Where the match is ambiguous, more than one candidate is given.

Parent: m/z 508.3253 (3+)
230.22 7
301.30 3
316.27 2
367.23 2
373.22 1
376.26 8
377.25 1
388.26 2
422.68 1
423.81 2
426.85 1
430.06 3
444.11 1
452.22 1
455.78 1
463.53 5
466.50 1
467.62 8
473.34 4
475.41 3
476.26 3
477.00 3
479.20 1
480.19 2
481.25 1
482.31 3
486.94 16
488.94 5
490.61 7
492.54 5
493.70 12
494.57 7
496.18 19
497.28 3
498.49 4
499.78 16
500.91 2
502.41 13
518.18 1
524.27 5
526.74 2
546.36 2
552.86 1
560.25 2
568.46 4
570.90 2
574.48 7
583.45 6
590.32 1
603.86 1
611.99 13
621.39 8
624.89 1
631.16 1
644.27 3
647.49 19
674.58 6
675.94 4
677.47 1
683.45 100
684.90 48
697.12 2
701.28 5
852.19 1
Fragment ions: b1 301.30; y1 376.26; y1 iso1 377.25; y4(2+) 467.62; y5-H2O(2+) 493.70; parent-H2O(3+) 502.41; y6(2+) 568.46; b7(2+) 574.48; y7(2+) 611.99
Suggested sequence: (tmt)-ASMASLK(tmt)K(tmt) (99%)
Formula: C59[13C]12H126N13[15N]3O17S
Mass error: +1.3 ppm
Backbone bonds with an ion: 4 of 7
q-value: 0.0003
Source protein: La-related protein 7 (LARP7, Q4G0J3)
Protein positions: 397-404
Observed mass: 1521.954 Da
Order taken from the database: M3-A4, S5-K7

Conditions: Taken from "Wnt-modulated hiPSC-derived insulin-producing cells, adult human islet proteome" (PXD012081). Origin (species): Homo sapiens. Sample details: run type: fraction series; material: hiPSC-derived pancreatic endocrine cells and adult pancreatic islets (mixed in TMT pool); extract: basic pH reversed-phase peptide fraction. Digestion enzyme: trypsin. Run on Orbitrap Fusion, fragmented with CID. Fragment m/z values are accurate only to about 0.5.